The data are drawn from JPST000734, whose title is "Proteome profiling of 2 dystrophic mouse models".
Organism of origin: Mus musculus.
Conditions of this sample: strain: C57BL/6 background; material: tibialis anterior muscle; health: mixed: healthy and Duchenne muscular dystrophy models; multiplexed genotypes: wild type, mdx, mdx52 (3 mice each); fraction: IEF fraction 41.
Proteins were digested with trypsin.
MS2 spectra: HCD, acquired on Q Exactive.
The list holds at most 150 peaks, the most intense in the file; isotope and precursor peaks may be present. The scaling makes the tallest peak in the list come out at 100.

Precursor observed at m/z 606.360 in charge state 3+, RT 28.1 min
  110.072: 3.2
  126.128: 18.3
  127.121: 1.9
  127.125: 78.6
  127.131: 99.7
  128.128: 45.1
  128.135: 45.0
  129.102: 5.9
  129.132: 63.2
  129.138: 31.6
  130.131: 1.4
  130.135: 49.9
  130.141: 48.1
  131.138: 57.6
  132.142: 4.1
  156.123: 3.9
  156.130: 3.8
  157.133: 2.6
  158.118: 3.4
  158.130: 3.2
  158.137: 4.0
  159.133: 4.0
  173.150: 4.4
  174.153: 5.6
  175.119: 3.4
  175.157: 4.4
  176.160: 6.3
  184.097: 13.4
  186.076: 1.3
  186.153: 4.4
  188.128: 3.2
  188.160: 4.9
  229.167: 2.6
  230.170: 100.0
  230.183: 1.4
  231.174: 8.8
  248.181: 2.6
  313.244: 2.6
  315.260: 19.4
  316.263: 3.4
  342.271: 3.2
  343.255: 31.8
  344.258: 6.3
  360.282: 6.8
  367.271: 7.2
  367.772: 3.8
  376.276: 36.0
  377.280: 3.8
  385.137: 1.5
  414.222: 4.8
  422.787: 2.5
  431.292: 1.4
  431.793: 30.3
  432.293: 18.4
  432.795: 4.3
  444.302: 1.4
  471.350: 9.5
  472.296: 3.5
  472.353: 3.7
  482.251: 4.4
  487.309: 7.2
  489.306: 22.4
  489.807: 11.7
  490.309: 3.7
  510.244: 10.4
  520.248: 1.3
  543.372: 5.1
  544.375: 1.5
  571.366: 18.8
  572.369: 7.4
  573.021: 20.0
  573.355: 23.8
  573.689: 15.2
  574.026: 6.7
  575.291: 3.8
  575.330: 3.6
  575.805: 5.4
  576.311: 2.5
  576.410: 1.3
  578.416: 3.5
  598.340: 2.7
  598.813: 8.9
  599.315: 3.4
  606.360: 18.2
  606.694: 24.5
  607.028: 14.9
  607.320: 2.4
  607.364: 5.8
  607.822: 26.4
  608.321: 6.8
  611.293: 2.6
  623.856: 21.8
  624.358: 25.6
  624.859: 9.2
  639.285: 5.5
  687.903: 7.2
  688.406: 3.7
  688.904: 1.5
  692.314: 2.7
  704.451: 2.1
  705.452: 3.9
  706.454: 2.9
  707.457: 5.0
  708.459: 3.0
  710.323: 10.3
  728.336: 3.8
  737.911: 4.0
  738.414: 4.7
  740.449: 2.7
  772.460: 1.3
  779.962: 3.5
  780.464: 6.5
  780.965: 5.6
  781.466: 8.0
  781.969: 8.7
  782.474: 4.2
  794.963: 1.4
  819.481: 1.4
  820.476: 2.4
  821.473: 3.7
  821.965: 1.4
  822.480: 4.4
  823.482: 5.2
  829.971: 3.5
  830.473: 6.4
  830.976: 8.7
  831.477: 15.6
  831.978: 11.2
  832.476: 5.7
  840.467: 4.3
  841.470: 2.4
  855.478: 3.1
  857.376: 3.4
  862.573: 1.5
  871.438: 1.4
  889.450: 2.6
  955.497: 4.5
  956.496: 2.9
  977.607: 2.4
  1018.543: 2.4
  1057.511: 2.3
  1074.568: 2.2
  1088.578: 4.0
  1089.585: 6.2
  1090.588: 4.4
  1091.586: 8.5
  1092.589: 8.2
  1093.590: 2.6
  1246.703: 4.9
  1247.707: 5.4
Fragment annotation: 376.28 y1 | 367.27 y2++ | 862.57 y3 | 431.79 y3++ | 977.61 y4 | 489.31 y4++ | 575.33 y6++ | 1246.70 y7 | 623.86 y7++ | 737.91 y8++ | 343.26 b1 | 571.37 b2 | 840.47 b5 | 955.50 b6 | 422.79 y3-H2O++ | 315.26 a1 | 543.37 a2 | 606.36 p+++ | 385.14 internal PGDD | 871.44 internal PGDDEK[TMT6plex] | 230.17 whole tag | 126.13 tag reporter | 127.12 tag reporter | 127.13 tag reporter | 127.13 tag reporter | 128.13 tag reporter | 128.14 tag reporter | 129.13 tag reporter | 129.14 tag reporter | 130.13 tag reporter | 130.14 tag reporter | 130.14 tag reporter | 131.14 tag reporter | 132.14 tag reporter isotope | 231.17 whole tag isotope | 316.26 a1 isotope | 344.26 b1 isotope | 367.77 y2++ isotope | 377.28 y1 isotope | 432.29 y3++ isotope | 432.80 y3++ 2nd isotope | 489.81 y4++ isotope | 490.31 y4++ 2nd isotope | 544.38 a2 isotope | 572.37 b2 isotope | 606.69 p+++ isotope | 607.03 p+++ 2nd isotope | 607.36 p+++ 3rd isotope | 624.36 y7++ isotope | 624.86 y7++ 2nd isotope | 738.41 y8++ isotope | 841.47 b5 isotope | 956.50 b6 isotope | 1247.71 y7 isotope
Peptide call: [TMT6plex]-IK[Succinyl]PGDDEK[TMT6plex]K[TMT6plex]
Confidence: probable, 90%
Mods: a TMT 6/10/11-plex tag on the N-terminus, succinylation on K2, a TMT 6/10/11-plex tag on K8 and a TMT 6/10/11-plex tag on K9; Intensity explained: 68%; Observed mass: 1816.058 Da; Order not shown by the fragments: G4-D5